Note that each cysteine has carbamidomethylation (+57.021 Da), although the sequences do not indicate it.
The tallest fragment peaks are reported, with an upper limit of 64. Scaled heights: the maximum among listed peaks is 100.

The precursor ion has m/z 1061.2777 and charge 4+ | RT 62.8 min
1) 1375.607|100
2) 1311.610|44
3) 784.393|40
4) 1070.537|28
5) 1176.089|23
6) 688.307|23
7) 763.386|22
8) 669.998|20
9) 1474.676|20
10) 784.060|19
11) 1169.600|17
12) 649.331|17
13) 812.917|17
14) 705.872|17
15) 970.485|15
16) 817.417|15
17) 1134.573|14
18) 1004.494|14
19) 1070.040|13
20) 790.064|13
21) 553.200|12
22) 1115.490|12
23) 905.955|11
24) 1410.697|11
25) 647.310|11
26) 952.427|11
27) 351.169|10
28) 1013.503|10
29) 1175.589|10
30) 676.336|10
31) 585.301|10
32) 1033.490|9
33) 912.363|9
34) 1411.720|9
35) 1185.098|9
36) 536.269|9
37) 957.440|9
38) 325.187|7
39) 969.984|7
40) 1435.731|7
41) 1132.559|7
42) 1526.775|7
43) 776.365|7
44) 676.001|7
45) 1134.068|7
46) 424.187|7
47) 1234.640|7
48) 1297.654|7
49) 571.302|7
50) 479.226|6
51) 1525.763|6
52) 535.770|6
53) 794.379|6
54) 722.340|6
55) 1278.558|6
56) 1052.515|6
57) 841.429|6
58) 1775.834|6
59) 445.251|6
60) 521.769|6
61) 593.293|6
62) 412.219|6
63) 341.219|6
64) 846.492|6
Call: HDNADKLYIVQIDVGEQSLQTVTSLVPYYTEEELM[Oxidation]GK 99%
Formula: C187H293N45O65S; Precursor error: +2.1 ppm; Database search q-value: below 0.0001; Protein match: tRNA-binding protein (VSAL_II1003, B6ESR2); Location: 25-61; Species: Aliivibrio salmonicida
Fragment assignments:
- internal IVQ, 341.219
- y3, 351.169
- internal PYY, 424.187
- b8^2, 479.226
- b9^2, 535.770
- b5, 553.200
- b10^2, 585.301
- y5, 593.293
- b11^2, 649.331
- b18^3, 676.001
- b18^3 M+1, 676.336
- y11^2, 688.307
- b12^2, 705.872
- y6, 722.340
- b13^2, 763.386
- b7-H2O, 776.365
- b21^3, 790.064
- b7, 794.379
- b14^2, 812.917
- b15^2, 841.429
- b16^2, 905.955
- y8, 952.427
- b8, 957.440
- b17^2, 969.984
- b17^2 M+1, 970.485
- b18-H2O^2, 1004.494
- b18^2, 1013.503
- y18^2, 1052.515
- b19^2, 1070.040
- b9, 1070.537
- y9, 1115.490
- b20^2, 1134.068
- b20^2 M+1, 1134.573
- b10, 1169.600
- b21-H2O^2, 1175.589
- b21-NH3^2, 1176.089
- y10, 1278.558
- b11, 1297.654
- y11-CH4SO, 1311.610
- y11, 1375.607
- y12, 1474.676
- b13, 1525.763
- b13 M+1, 1526.775
- y15, 1775.834

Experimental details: Sample from Aliivibrio salmonicida LFI1238. Experimental condition: strain: LFI1238; medium: minimal medium with 1% beta-chitin as sole carbon source; time: mid-exponential phase. The protein sample was treated with trypsin for digestion. The instrument was Q Exactive, and the fragmentation method was HCD.